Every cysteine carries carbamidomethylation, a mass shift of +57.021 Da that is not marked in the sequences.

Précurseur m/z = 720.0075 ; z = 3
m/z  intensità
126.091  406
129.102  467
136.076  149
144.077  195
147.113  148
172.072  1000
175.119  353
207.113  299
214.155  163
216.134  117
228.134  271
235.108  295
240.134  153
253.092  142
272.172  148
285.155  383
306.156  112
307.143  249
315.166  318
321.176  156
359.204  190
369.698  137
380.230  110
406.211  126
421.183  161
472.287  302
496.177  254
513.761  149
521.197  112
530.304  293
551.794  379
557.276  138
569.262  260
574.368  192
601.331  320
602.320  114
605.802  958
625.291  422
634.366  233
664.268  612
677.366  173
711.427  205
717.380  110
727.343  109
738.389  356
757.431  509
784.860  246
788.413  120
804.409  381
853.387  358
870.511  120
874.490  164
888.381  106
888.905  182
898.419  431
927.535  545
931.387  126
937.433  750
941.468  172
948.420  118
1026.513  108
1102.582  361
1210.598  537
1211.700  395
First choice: [Carbamyl]-QLPAHDQDPSKCHELSPR (99%)
Mass error: -0.7 ppm; Explained intensity: 55%; Backbone bonds with an ion: 16 of 17; Species: Homo sapiens; Measured neutral mass: 2157.001 Da; Stretches of unproven order: Q7-D8
Annotated peaks:
144.08 a1
172.07 b1
175.12 y1
216.13 int(SK)
228.13 y4-NH3^2
253.09 int(HD)
272.17 y2
285.16 b2
306.16 int(PAH)
359.20 y3
369.70 y6^2
421.18 int(PAHD)
472.29 y4
496.18 int(HDQD)
513.76 y8^2
557.28 y9^2
601.33 y5
605.80 y10^2
625.29 y16^3
664.27 int(PAHDQD)
727.34 y12^2
738.39 y6
784.86 y13^2
853.39 y14^2
888.91 y15^2
898.42 y7
931.39 b8-NH3
937.43 y16^2
948.42 b8
1026.51 y8
1210.60 y10

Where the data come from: This one is from Homo sapiens. enzyme=trypsin. The method of fragmentation was HCD.